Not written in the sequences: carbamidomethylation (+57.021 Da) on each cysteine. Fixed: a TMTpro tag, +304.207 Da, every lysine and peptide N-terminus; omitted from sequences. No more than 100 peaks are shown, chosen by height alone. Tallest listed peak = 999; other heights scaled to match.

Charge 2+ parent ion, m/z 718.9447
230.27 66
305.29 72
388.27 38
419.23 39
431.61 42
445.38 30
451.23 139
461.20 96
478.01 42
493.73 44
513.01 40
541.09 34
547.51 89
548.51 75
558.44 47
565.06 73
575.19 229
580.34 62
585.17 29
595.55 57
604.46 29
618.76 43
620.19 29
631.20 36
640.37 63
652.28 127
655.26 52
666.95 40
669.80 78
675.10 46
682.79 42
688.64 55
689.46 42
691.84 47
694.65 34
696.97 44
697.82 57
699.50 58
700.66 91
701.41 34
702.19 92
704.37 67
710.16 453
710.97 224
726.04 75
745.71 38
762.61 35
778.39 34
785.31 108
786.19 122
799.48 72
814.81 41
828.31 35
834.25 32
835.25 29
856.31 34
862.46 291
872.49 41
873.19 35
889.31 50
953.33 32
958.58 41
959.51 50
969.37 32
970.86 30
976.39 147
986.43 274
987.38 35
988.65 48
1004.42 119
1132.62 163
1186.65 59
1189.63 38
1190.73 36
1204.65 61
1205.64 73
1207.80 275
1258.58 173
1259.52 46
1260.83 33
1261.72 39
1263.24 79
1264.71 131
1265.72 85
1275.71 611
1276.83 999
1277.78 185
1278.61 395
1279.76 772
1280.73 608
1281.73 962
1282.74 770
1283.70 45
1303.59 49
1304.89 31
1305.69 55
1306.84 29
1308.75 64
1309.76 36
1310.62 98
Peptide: RNPLSNK (very likely)
Elemental formula: C50[13C]14H111N15[15N]4O17; Explained intensity: 17%; Bonds covered: 5 of 6; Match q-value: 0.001; Order taken from the database: P3-L4
Peak identities:
y1	451.23
b1	461.20
b2	575.19
y3	652.28
b3-NH3	655.26
precursor-H2O(2+)	710.16
b4	785.31
y5	862.46
b5	872.49
y6-NH3	959.51
b6-NH3	969.37
y6	976.39
b6	986.43
b6+i	987.38

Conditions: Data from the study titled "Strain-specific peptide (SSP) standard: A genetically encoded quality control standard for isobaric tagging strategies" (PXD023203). Organism of origin: Mus musculus. Sample details: material: liver; mixed channels: liver from 8 mouse strains (129S1/SvImJ, A/J, C57BL/6J, CAST/EiJ, NOD/ShiLtJ, NZO/HlLtJ, PWK/PhJ, WSB/EiJ). Proteins were proteolysed with trypsin. Acquisition details: instrument Orbitrap Eclipse, fragmentation CID. Fragment tolerance: 0.5 m/z.